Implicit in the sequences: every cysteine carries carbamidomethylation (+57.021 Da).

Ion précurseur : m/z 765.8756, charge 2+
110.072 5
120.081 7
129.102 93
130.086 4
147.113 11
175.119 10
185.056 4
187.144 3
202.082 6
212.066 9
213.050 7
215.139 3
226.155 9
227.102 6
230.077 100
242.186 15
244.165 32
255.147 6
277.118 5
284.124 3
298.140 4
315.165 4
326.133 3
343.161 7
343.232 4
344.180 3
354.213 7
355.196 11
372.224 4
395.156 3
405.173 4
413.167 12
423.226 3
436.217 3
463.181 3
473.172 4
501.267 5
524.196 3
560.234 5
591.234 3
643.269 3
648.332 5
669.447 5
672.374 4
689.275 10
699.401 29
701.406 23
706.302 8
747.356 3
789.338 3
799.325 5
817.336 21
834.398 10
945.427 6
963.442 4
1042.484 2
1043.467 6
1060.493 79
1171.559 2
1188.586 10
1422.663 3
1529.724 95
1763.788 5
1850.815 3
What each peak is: 120.081 = imm F, 129.102 = y1-H2O, 130.086 = y1-NH3, 147.113 = y1, 202.082 = a2, 212.066 = b2-H2O, 213.050 = b2-NH3, 226.155 = y2-H2O, 227.102 = internal PE, 230.077 = b2, 242.186 = internal LK, 244.165 = y2, 277.118 = internal EF, 284.124 = internal PEG, 315.165 = a3, 326.133 = b3-NH3, 343.161 = b3, 354.213 = y3-H2O, 355.196 = y3-NH3, 372.224 = y3, 413.167 = internal PEGE, 463.181 = internal EGEF, 501.267 = y4, 560.234 = internal PEGEF, 648.332 = y5, 689.275 = internal PEGEFE, 834.398 = y7, 945.427 = y8-H2O, 963.442 = y8, 1042.484 = y9-H2O, 1043.467 = y9-NH3, 1060.493 = y9, 1171.559 = y10-NH3, 1188.586 = y10
Peptide call: DNLKPEGEFEQPK
ID confidence: secure, 99%
Error: +0.3 ppm
Intensity explained: 65%
Neutral mass: 1529.737 Da

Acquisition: Organisms in this study: Spodoptera frugiperda and Trichoplusia ni. Conditions of this sample: strain: Sf21; material: cells; extract: tryptic peptides, high pH reversed-phase prefractionated; method: MaxQuant Andromeda peak list, HCD FTMS. Digested with trypsin. Multiply charged fragments may be listed at their singly charged m/z, since the data were charge-deconvoluted.